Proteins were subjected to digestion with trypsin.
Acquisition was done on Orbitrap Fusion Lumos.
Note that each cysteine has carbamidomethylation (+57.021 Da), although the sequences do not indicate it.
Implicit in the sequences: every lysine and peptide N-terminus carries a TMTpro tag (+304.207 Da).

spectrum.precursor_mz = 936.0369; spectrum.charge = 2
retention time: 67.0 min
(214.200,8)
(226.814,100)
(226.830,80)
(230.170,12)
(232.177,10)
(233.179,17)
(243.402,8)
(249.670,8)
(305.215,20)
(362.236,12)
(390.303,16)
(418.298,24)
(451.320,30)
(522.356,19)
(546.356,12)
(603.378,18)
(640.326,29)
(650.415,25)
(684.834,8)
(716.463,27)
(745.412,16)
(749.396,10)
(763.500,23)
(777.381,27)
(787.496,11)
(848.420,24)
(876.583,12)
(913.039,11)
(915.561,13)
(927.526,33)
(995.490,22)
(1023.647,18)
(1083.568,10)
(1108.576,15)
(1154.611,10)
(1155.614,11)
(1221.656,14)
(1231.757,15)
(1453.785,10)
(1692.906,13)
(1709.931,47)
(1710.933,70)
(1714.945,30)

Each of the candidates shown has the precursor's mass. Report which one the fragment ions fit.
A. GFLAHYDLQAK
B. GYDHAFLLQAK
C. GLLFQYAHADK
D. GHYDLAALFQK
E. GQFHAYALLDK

(B)
How many b and y ions match? 7 for A, 14 for B, 2 for C, 3 for D and 2 for E.

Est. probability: 99%
Peaks accounted for: 451.320 y1, 522.356 y2, 650.415 y3, 763.500 y4, 876.583 y5, 1023.647 y6, 1231.757 y8, 362.236 b1, 640.326 b3, 777.381 b4, 848.420 b5, 995.490 b6, 1108.576 b7, 1221.656 b8, 927.526 p-17^2, 305.215 tag ion